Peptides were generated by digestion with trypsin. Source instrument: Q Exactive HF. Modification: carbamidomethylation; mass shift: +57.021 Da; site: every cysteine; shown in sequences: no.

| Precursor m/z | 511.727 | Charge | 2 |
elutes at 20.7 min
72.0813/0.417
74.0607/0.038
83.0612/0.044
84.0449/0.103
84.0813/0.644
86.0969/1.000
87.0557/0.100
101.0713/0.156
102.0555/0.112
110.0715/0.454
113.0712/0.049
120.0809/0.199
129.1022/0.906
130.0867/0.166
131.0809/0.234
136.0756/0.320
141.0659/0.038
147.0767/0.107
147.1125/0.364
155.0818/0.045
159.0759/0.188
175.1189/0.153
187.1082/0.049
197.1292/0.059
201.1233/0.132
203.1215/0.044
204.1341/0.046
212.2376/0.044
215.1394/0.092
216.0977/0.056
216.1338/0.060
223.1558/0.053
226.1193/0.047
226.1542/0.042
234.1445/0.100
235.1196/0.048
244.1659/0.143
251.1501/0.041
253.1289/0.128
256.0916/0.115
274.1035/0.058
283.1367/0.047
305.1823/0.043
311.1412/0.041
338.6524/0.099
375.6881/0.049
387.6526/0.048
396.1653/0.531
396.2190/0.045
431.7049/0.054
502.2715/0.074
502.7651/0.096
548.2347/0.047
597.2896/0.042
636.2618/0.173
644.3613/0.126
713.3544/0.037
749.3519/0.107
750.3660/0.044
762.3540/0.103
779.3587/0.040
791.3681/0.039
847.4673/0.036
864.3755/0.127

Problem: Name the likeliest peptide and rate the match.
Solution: ASDINDEMK
ID confidence: 95%
Alternatives: none

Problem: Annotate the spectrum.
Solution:
y1 +K 147.1125
y5 636.2618
y6 +I 749.3519
y7 +D 864.3755
b2 +AS 159.0759
b3 +D 274.1035
y1-H2O 129.1022
y1-NH3 130.0867
b2-H2O 141.0659
b3-H2O 256.0916
a2 131.0809
E-H2O immonium 84.0449
K-NH3 immonium 84.0813
L/I immonium 86.0969
N immonium 87.0557
E immonium 102.0555